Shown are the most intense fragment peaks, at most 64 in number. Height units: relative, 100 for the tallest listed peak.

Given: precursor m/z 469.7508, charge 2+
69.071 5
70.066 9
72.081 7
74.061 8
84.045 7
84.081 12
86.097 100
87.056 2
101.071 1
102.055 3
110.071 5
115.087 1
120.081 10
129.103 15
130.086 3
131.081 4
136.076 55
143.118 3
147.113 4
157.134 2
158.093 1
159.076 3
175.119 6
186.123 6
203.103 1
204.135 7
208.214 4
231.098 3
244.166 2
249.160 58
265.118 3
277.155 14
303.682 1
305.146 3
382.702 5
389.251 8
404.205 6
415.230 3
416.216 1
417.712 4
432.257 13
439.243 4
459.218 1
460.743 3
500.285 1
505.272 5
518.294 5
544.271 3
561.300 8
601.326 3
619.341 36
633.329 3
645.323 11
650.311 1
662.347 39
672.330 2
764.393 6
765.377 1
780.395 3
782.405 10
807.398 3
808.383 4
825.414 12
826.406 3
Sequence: IYTDVTAR
Probability: 95%
Chemical formula: C41H67N11O14; Explained intensity: 59%; Cleavages seen: 4 of 7; Stretches of unproven order: D4-A7
Labelled peaks:
69.071 5 ?
70.066 9 ?
72.081 7 imm. V
74.061 8 imm. T
84.045 7 ?
84.081 12 ?
86.097 100 imm. L/I
87.056 2 ?
101.071 1 ?
102.055 3 ?
110.071 5 ?
115.087 1 ?
120.081 10 ?
129.103 15 ?
130.086 3 ?
131.081 4 ?
136.076 55 imm. Y
143.118 3 ?
147.113 4 ?
157.134 2 ?
158.093 1 y1-NH3
159.076 3 ?
175.119 6 y1
186.123 6 ?
203.103 1 ?
204.135 7 ?
208.214 4 ?
231.098 3 ?
244.166 2 ?
249.160 58 a2
265.118 3 int. YT
277.155 14 b2
303.682 1 ?
305.146 3 ?
382.702 5 ?
389.251 8 ?
404.205 6 y7-H2O 2+
415.230 3 ?
416.216 1 ?
417.712 4 ?
432.257 13 ?
439.243 4 ?
459.218 1 ?
460.743 3 precursor-H2O 2+
500.285 1 ?
505.272 5 ?
518.294 5 ?
544.271 3 y5-NH3
561.300 8 y5
601.326 3 ?
619.341 36 ?
633.329 3 ?
645.323 11 y6-NH3
650.311 1 ?
662.347 39 y6
672.330 2 ?
764.393 6 ?
765.377 1 ?
780.395 3 ?
782.405 10 ?
807.398 3 y7-H2O
808.383 4 y7-NH3
825.414 12 y7
826.406 3 ?

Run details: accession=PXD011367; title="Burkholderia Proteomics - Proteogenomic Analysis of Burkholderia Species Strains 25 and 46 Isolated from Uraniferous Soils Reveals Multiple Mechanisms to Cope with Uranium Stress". Sample from Burkholderia sp. H5.7(2011). Experimental condition: strain: SRS-46; genome: SAMN08567954; material: cells; treatment: untreated (no uranium); dose: 0 µM uranium; time: 1 day; medium: 4 M medium with 0.04% yeast extract. Protease used: trypsin. The data come from Q Exactive.